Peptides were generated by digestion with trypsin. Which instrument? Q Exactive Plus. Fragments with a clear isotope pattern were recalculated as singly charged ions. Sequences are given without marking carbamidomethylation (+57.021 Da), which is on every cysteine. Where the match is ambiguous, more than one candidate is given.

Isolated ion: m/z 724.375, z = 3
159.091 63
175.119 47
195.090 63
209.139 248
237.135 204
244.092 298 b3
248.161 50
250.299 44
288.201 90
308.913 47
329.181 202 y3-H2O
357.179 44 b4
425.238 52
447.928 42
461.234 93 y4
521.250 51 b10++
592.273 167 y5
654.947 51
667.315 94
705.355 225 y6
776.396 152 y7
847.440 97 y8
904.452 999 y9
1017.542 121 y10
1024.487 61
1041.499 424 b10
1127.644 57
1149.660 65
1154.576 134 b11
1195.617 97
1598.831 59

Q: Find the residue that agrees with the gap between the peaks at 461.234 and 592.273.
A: The residue matching the gap of 131.039 is methionine (M), residue mass 131.040.

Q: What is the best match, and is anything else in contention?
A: AGDIPRETNSLLGAAIMNEAK
Posterior probability: 0.99